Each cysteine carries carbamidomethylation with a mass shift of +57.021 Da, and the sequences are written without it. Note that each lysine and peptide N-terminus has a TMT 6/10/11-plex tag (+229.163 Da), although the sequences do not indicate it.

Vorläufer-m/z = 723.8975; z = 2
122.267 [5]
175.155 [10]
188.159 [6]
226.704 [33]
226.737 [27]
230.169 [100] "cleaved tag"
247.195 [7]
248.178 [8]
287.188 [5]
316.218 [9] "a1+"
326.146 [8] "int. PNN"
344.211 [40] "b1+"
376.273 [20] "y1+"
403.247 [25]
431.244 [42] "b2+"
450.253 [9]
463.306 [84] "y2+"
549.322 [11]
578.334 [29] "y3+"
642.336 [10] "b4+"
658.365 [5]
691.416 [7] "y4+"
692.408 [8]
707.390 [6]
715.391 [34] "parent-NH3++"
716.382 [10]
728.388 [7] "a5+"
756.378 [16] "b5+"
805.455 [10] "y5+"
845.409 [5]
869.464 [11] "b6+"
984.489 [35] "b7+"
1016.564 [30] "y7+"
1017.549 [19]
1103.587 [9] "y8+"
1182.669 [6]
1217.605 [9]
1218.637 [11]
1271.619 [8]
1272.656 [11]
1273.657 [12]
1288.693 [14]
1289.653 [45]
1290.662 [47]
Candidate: NSPNNLDSK [almost certain, 99%]
Modified residues: only the fixed ones
Calculated monoisotopic mass: 1445.7880 Da
Intensity explained: 58%
Cleavages seen: 7 of 8
Observed mass: 1445.780 Da
Order not fixed by the main ion series: P3-N4

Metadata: Sampled organism(s): Arabidopsis thaliana. The study compares the proteome response to endoplasmic reticulum stress, induced by tunicamycin, in seedlings of two Arabidopsis ecotypes (Col and Ler) differing in stress sensitivity, with a bzip28 bzip60 double mutant in the Col background as a further control. Untreated and treated seedlings were analysed in three biological replicates using TMT isobaric labelling, so each run holds a mix of conditions. Sample conditions: material: whole seedlings. Digestion: trypsin. The instrument in this experiment was Q Exactive; ions were fragmented by HCD.